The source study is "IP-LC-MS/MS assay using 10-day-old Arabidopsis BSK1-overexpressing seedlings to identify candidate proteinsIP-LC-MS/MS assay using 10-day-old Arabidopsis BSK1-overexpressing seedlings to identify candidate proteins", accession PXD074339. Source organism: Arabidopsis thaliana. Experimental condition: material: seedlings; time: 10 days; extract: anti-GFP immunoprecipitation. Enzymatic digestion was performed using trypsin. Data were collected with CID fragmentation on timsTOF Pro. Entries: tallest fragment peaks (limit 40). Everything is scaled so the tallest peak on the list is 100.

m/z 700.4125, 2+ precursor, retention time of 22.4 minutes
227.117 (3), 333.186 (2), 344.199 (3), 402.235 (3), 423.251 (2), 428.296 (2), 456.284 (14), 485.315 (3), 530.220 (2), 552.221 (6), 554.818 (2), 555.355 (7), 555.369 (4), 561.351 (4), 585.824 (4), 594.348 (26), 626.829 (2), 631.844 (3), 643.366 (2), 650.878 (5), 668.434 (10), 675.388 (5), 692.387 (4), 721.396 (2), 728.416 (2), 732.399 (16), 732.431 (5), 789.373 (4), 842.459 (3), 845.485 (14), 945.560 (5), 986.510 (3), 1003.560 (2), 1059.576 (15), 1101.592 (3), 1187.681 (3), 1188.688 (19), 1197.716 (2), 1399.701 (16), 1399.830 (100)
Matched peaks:
- 1399.830: parent
- 594.348: y10++
- 732.399: y6
- 1059.576: y9
- 845.485: y7
- 456.284: b4
- 668.434: b6
- 555.355: b5
- 650.878: y11++
- 585.824: y10-NH3++
- 1187.681: y10
- 423.251: y7++
Top hit: VIKDVLGDKVE[Carbamidomethyl]K
Assignment confidence: outside chance, 25%
Runners-up: VIKDVLGD[Carbamidomethyl]KVEK - outside chance, 25%; VIKDVLGDK[Carbamidomethyl]VEK - outside chance, 20%
The doubt is over which residue is modified.
Neutral mass: 1398.810 Da